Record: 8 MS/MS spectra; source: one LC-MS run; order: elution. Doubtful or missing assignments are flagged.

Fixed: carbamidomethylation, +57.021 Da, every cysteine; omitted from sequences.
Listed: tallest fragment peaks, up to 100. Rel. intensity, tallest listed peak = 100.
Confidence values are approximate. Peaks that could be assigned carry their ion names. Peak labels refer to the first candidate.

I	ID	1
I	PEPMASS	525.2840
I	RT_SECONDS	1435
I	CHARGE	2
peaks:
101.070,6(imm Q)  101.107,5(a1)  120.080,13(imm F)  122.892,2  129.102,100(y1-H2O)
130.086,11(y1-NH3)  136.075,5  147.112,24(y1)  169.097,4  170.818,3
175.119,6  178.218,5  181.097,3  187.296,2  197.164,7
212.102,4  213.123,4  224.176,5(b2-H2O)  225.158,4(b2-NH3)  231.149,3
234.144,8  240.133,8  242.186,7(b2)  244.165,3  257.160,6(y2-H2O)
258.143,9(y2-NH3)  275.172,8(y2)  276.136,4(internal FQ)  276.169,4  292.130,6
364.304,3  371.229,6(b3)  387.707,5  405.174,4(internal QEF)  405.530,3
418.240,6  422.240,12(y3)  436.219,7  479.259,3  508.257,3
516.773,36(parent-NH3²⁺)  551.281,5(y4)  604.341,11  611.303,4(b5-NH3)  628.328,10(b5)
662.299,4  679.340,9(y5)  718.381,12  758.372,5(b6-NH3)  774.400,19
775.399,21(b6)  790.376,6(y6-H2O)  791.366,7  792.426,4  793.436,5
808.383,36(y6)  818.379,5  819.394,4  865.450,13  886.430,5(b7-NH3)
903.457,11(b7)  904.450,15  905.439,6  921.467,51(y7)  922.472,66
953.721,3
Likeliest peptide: KLEQEFQK
Probability correct: 0.99
Modifications: none; Neutral mass: 1048.553 Da
Further peaks fit a co-eluting peptide: KGFNSVATAR [z=2] - y1 175.12, y4 418.24, y6 604.34, y7 718.38, y8 865.45, y9 922.47

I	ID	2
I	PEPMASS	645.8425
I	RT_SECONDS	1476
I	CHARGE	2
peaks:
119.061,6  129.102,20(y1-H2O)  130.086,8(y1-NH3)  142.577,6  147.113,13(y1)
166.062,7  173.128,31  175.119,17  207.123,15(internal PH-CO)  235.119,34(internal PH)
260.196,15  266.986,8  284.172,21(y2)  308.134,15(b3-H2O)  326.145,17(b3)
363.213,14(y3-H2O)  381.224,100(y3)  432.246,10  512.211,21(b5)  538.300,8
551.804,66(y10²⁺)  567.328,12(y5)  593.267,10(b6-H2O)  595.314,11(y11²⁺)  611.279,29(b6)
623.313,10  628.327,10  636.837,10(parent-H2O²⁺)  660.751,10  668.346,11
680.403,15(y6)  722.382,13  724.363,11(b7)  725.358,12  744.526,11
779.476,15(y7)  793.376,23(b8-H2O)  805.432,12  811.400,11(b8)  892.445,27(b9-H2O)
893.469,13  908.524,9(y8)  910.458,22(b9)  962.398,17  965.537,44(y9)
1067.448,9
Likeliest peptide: TSHGEVISVPHK
Probability correct: 0.99
Modifications: none; Neutral mass: 1289.670 Da

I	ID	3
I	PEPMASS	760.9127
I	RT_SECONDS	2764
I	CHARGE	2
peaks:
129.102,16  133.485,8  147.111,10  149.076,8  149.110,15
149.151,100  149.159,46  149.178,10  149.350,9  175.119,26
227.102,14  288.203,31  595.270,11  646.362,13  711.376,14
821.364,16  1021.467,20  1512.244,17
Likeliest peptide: unknown
Neutral mass: 1519.811 Da

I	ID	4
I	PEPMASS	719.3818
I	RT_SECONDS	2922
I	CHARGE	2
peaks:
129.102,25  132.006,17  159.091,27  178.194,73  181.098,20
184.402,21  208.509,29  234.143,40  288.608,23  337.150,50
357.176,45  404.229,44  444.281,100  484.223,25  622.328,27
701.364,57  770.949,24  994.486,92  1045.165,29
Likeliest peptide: no reliable match
Neutral mass: 1436.749 Da

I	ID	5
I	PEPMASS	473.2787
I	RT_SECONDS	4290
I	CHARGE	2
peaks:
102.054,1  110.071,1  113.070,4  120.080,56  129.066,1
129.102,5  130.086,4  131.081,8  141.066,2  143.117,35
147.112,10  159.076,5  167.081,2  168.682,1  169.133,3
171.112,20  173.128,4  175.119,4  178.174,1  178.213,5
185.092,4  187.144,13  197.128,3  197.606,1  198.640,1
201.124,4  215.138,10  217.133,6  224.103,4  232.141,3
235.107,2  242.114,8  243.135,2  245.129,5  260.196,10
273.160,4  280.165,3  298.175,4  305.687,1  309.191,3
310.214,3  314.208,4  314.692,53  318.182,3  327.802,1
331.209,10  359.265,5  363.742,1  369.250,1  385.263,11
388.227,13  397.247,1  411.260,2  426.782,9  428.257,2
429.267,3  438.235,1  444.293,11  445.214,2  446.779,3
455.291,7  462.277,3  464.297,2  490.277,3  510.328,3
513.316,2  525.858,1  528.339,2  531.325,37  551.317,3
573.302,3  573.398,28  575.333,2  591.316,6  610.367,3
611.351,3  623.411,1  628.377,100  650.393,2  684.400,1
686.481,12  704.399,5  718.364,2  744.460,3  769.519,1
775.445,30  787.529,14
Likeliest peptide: not identified
Neutral mass: 944.543 Da

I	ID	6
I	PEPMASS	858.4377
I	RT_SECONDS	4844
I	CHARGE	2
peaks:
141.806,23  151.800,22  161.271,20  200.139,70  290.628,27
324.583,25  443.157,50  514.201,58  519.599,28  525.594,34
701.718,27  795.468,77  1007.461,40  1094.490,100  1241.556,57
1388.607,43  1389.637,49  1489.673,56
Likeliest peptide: not identified
Neutral mass: 1714.861 Da

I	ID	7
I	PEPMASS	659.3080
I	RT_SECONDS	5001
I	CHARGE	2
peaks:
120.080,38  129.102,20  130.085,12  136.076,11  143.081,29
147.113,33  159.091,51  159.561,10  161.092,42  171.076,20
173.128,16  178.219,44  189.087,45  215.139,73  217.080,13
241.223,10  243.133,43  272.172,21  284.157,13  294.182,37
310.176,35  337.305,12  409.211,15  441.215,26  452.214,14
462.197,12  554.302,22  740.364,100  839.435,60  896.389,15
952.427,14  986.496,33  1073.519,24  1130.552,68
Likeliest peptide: no peptide assigned
Neutral mass: 1316.601 Da
Several fragments fit a peptide of similar m/z: STGSFVGELMYK [z=2] - y1 147.11, b2 189.09, y2 310.18, y3 441.22, y4 554.30, y6 740.36, y7 839.44, y8 986.50, y10 1130.55

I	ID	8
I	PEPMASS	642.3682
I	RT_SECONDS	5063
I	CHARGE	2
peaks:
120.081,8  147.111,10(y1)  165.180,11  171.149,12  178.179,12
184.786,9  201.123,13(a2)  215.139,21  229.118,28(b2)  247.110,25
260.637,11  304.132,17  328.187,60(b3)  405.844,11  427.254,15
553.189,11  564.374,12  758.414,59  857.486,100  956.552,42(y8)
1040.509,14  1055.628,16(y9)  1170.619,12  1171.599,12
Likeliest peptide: LDVKKNPVQDK
Probability correct: 0.90
Modifications: none; Neutral mass: 1282.722 Da

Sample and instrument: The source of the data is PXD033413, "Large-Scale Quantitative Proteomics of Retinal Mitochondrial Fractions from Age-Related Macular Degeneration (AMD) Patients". Taxon: Homo sapiens. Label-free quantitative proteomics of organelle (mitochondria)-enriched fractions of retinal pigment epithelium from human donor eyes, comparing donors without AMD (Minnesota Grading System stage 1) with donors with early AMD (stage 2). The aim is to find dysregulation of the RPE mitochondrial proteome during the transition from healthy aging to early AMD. Sample details: material: retinal pigment epithelium, organelle-enriched fraction; clinical group: early AMD (Minnesota Grading System stage 2). Proteolytic enzyme: trypsin. MS used: Orbitrap Fusion Lumos.